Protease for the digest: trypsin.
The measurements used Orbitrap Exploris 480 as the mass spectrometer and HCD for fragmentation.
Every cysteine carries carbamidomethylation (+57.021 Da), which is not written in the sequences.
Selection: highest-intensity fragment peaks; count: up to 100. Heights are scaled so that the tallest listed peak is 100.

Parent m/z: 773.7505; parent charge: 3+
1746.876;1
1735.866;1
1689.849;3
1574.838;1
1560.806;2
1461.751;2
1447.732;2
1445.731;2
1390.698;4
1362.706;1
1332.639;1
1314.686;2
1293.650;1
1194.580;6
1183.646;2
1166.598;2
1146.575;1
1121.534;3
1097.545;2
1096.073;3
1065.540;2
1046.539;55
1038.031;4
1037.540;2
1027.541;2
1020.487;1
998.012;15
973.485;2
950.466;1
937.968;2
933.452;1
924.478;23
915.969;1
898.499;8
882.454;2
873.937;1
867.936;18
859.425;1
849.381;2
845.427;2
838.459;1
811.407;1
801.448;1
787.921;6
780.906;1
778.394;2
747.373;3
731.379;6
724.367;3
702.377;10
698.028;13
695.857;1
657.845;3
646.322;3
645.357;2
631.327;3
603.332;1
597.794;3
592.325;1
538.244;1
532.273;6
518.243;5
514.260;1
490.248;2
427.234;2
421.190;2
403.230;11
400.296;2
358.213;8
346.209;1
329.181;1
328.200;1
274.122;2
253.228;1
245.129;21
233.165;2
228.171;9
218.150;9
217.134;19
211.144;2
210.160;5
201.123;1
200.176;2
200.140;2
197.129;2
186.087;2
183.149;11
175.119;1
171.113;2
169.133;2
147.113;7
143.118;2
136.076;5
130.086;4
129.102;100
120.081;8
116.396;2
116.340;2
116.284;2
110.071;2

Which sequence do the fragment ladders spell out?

Given a precursor m/z of 773.7505 and a charge of 3+, the neutral mass equals 2318.230 Da.

y series, C-terminal residue first, counted from water plus a proton (19.018):
y1 147.113: +128.095 = K
y2 218.150: +71.037 = A
y3 346.209: +128.059 = Q
y4 403.230: +57.021 = G
y5 532.273: +129.043 = E
y6 645.357: +113.084 = L/I
y7 702.377: +57.020 = G
y8 801.448: +99.071 = V
y9 898.499: +97.051 = P
y10 1027.541: +129.042 = E
y11 1183.646: +156.105 = R
y12 1314.686: +131.040 = M
y13 1461.751: +147.065 = F
y14 1574.838: +113.087 = L/I
Last y ion to MH+: 744.40 = a gap (residues unknown)

These steps get as far as <gap 744.40>LFMREPVGLEGQAK, leaving the gaps open. Each L may be isoleucine.

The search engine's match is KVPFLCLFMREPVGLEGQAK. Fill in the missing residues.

Gap 744.40 -> KVPFLC[Carbamidomethyl] (744.399)
Peptide mass: 2318.228 Da (calculated).

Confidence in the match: high, 99%
Peaks accounted for:
ion	m/z
y1	147.113
y2	218.150
y3	346.209
y4	403.230
y5	532.273
y6	645.357
y7	702.377
y8	801.448
y9	898.499
y10	1027.541
y11	1183.646
y11++	592.325
y12	1314.686
y12++	657.845
y13	1461.751
y13++	731.379
y14	1574.838
y14++	787.921
y15++	867.936
y16++	924.478
y17++	998.012
y18++	1046.539
y18+++	698.028
y19++	1096.073
b2	228.171
y1-H2O	129.102
y1-NH3	130.086
y2-H2O	200.140
y2-NH3	201.123
y3-H2O	328.200
y3-NH3	329.181
y5-H2O	514.260
y15-NH3++	859.425
y16-NH3++	915.969
y18-H2O++	1037.540
y18-NH3++	1038.031
b2-H2O	210.160
b2-NH3	211.144
a2	200.176
internal GL-CO	143.118
internal VP-CO	169.133
internal GL	171.113
internal GQ	186.087
internal VP	197.129
internal PF-CO	217.134
internal PF	245.129
internal LC	274.122
internal PFL	358.213
internal FLC	421.190
internal PFLC	518.243
internal PFLCL	631.327
internal PFLCLF	778.394
immonium F	120.081